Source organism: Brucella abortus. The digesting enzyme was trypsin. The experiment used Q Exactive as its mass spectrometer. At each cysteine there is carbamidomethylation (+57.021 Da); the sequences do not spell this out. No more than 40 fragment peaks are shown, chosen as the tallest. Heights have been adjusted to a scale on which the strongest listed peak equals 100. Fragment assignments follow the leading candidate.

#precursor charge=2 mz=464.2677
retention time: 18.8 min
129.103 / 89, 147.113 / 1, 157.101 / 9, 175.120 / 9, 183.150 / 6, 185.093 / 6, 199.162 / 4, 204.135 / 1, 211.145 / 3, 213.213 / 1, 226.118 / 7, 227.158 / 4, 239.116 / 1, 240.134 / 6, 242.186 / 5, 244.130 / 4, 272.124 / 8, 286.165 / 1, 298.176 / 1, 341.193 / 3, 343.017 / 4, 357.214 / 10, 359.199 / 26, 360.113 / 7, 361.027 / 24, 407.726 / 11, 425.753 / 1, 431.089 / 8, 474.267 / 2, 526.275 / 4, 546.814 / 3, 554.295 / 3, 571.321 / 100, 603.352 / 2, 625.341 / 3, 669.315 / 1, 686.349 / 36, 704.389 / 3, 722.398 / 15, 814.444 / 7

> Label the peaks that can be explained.
175.120	y1
474.267	y4
571.321	y5
286.165	y5^2+
686.349	y6
814.444	y7
407.726	y7^2+
242.186	b2
357.214	b3
554.295	y5-NH3
244.130	int KD

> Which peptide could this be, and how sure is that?
IKDPDLAR (prob. 0.99)

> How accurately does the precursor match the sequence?
The error is +2.5 ppm, given a calculated m/z of 464.2665.

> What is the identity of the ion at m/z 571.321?
The signal at m/z 571.321 corresponds to y5, namely the last 5 residues (PDLAR), charge 1+.